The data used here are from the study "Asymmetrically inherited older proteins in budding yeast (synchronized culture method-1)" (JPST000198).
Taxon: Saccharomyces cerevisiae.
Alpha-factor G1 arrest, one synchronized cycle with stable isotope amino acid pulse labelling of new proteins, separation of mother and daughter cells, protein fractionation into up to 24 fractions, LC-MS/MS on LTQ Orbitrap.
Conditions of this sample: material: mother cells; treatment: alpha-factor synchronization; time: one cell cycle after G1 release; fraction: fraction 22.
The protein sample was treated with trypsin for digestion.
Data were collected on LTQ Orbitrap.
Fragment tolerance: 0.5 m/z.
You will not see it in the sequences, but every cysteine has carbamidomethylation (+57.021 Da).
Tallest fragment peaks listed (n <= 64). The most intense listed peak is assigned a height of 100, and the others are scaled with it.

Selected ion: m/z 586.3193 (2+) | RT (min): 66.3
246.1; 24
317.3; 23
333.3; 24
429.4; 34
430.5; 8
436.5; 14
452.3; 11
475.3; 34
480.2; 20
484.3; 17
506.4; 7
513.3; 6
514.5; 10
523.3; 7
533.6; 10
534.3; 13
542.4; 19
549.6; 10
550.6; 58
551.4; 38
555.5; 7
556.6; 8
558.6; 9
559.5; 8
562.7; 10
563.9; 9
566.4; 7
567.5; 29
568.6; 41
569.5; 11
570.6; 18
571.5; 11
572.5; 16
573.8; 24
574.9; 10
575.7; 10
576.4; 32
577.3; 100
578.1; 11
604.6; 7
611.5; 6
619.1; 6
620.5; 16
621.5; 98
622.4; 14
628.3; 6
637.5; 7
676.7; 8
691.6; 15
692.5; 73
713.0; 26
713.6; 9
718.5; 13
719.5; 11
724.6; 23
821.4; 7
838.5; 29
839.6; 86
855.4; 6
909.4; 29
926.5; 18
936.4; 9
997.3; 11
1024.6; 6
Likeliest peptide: FGQFAANLAAR[Label:13C(6)] (0.99)
Modified residues: a heavy SILAC label on R11 | Formula: C47[13C]6H80N16O14 | Monoisotopic mass: 1170.6241 Da | Precursor error: -0.1 ppm | Intensity explained: 41% | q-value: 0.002 | Species: Saccharomyces cerevisiae | Order not shown by the fragments: L8-R11
Assignments: b3 = 333.3; y4 = 436.5; a4 = 452.3; b4 = 480.2; y9²⁺ = 484.3; a5 = 523.3; b5-NH3 = 534.3; y5 = 550.6; p-H2O²⁺ = 577.3; y6 = 621.5; y7 = 692.5; y8 = 839.6; y10 = 1024.6